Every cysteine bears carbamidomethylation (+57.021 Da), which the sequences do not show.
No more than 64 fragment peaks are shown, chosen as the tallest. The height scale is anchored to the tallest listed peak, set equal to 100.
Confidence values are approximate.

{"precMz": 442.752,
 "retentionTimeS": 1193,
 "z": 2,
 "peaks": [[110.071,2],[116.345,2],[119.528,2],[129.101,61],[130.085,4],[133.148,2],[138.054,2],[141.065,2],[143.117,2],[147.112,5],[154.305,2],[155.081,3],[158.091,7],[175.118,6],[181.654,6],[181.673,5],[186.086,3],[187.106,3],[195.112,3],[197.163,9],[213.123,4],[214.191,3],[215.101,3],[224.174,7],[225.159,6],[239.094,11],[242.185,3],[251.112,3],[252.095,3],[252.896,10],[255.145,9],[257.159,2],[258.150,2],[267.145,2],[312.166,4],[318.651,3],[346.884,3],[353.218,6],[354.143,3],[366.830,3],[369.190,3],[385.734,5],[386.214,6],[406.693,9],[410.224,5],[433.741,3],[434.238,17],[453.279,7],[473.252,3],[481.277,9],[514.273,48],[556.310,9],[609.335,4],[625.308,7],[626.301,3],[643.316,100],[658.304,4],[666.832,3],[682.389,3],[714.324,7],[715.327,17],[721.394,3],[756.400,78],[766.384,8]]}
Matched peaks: {"155.08": "int(GP)", "158.09": "y1-NH3", "175.12": "y1", "186.09": "int(AGG)", "213.12": "b4-NH3++", "214.19": "a2", "224.17": "b2-H2O", "225.16": "b2-NH3", "242.19": "b2", "255.15": "y2-NH3", "312.17": "y3-NH3", "353.22": "b3-H2O", "369.19": "y4-NH3", "386.21": "y4", "433.74": "precursor-H2O++", "434.24": "precursor-NH3++", "481.28": "b5-H2O", "514.27": "y6", "556.31": "b6", "625.31": "y7-H2O", "643.32": "y7", "756.40": "y8"}
Proposed peptide: KLEAGGGPR (confidence 99%)
Chemical formula: C37H65N13O12; Calculated monoisotopic mass: 883.4876 Da; Cleavages seen: 6 of 8; Protein match: Transcriptional regulatory protein PrrA (prrA, P9WGM1); Position in protein: 210-218; Species: Mycobacterium tuberculosis; Order not shown by the fragments: A4-G5, G7-P8

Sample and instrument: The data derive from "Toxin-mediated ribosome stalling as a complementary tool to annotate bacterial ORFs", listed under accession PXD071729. The specimen is from Mycobacterium tuberculosis H37Rv. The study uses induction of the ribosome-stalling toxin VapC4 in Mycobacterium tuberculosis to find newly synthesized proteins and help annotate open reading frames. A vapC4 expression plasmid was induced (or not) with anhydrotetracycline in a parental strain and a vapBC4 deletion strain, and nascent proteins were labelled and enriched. Digestion enzyme: trypsin. Instrument for these spectra: Orbitrap Eclipse.